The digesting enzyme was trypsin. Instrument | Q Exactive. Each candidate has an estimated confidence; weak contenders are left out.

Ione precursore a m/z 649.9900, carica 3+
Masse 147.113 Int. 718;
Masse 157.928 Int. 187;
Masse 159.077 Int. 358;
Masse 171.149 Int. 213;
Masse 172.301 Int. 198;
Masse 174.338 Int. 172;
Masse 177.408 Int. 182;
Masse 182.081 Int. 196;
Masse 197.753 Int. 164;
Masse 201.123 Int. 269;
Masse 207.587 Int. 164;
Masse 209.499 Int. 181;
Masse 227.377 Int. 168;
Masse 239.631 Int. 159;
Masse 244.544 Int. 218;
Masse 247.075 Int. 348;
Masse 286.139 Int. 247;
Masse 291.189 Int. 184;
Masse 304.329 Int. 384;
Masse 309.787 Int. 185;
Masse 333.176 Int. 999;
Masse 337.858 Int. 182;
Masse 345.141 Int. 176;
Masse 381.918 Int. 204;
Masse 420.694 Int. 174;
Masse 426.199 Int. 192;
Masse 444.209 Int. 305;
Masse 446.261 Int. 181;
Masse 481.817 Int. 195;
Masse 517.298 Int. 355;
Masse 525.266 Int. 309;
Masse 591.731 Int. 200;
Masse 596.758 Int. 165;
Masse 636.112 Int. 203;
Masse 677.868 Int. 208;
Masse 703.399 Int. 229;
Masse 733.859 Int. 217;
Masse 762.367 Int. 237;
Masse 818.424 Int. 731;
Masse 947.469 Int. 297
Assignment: SAADVVVMDLEDSVAIGEK - confident
Modifications: none; Formula: C82H138N20O32S; Matched intensity: 51%; Backbone bonds with an ion: 10 of 18; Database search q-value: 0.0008; Source protein: Mcl1 protein (mcl1, A0A812RNN1); Measured neutral mass: 1946.948 Da
Marked peaks:
Masse 147.113 Int. 718 <y1>;
Masse 157.928 Int. 187 <?>;
Masse 159.077 Int. 358 <b2>;
Masse 171.149 Int. 213 <?>;
Masse 172.301 Int. 198 <?>;
Masse 174.338 Int. 172 <?>;
Masse 177.408 Int. 182 <?>;
Masse 182.081 Int. 196 <?>;
Masse 197.753 Int. 164 <?>;
Masse 201.123 Int. 269 <?>;
Masse 207.587 Int. 164 <?>;
Masse 209.499 Int. 181 <?>;
Masse 227.377 Int. 168 <?>;
Masse 239.631 Int. 159 <?>;
Masse 244.544 Int. 218 <?>;
Masse 247.075 Int. 348 <MD internal>;
Masse 286.139 Int. 247 <ADV internal>;
Masse 291.189 Int. 184 <?>;
Masse 304.329 Int. 384 <?>;
Masse 309.787 Int. 185 <?>;
Masse 333.176 Int. 999 <y3>;
Masse 337.858 Int. 182 <?>;
Masse 345.141 Int. 176 <b4>;
Masse 381.918 Int. 204 <?>;
Masse 420.694 Int. 174 <?>;
Masse 426.199 Int. 192 <b5-H2O>;
Masse 444.209 Int. 305 <b5>;
Masse 446.261 Int. 181 <y4>;
Masse 481.817 Int. 195 <?>;
Masse 517.298 Int. 355 <y5>;
Masse 525.266 Int. 309 <b6-H2O>;
Masse 591.731 Int. 200 <?>;
Masse 596.758 Int. 165 <?>;
Masse 636.112 Int. 203 <?>;
Masse 677.868 Int. 208 <?>;
Masse 703.399 Int. 229 <y7>;
Masse 733.859 Int. 217 <?>;
Masse 762.367 Int. 237 <?>;
Masse 818.424 Int. 731 <y8>;
Masse 947.469 Int. 297 <y9>